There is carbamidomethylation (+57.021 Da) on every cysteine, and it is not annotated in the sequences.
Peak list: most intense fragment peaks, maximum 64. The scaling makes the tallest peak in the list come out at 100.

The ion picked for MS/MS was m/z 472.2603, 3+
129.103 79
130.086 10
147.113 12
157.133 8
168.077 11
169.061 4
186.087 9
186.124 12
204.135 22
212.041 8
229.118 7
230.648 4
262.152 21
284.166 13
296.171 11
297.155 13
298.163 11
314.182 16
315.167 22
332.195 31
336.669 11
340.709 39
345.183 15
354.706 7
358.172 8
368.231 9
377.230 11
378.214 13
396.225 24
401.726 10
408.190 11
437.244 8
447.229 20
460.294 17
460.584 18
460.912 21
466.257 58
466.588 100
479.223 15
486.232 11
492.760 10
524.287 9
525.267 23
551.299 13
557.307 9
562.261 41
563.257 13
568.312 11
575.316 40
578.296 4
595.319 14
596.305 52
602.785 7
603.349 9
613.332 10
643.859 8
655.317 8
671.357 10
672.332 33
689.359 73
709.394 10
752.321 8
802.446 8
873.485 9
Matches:
#1 QGKVEALNDKQGK (confident, 99%)
Mods: none
Elemental formula: C59H103N19O21
Mass error: +1.0 ppm
Bonds covered: 11 of 12
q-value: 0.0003
From protein: NK-tumor recognition protein (Nktr, P30415)
Residues: 825-837
Neutral mass: 1413.759 Da
Fragment matches:
129.103 79 y(1)-18
130.086 10 y(1)-17
147.113 12 y(1)
157.133 8 n/a
168.077 11 b(2)-18
169.061 4 b(2)-17
186.087 9 b(2)
186.124 12 y(2)-18
204.135 22 y(2)
212.041 8 n/a
229.118 7 int VE
230.648 4 y(4)^2
262.152 21 n/a
284.166 13 n/a
296.171 11 b(3)-18
297.155 13 b(3)-17
298.163 11 b(6)-18^2
314.182 16 b(3)
315.167 22 y(3)-17
332.195 31 y(3)
336.669 11 y(6)-17^2
340.709 39 n/a
345.183 15 y(6)^2
354.706 7 b(7)-18^2
358.172 8 int NDK
368.231 9 n/a
377.230 11 n/a
378.214 13 n/a
396.225 24 b(4)-17
401.726 10 y(7)^2
408.190 11 n/a
437.244 8 y(8)^2
447.229 20 n/a
460.294 17 y(4)
460.584 18 n/a
460.912 21 n/a
466.257 58 precursor-18^3
466.588 100 precursor-17^3
479.223 15 n/a
486.232 11 int NDKQ
492.760 10 y(9)-18^2
524.287 9 b(5)-18
525.267 23 b(5)-17
551.299 13 y(10)^2
557.307 9 y(5)-18
562.261 41 n/a
563.257 13 n/a
568.312 11 n/a
575.316 40 y(5)
578.296 4 n/a
595.319 14 b(6)-18
596.305 52 b(6)-17
602.785 7 n/a
603.349 9 n/a
613.332 10 b(6)
643.859 8 y(12)^2
655.317 8 n/a
671.357 10 n/a
672.332 33 y(6)-17
689.359 73 y(6)
709.394 10 b(7)-17
752.321 8 n/a
802.446 8 y(7)
873.485 9 y(8)

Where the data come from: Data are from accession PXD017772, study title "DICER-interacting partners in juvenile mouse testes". The sample was obtained from Mus musculus. Anti-DICER or rabbit IgG immunoprecipitation from 17–18 dpp testis lysate, on-bead trypsin digestion; Easy-nLC1200 C18 nanoLC, 30 min gradient, Q Exactive HF-X data-dependent HCD top10; Mascot/Proteome Discoverer search. Protein cleavage by trypsin. Fragmentation by HCD; spectra measured on Q Exactive HF-X.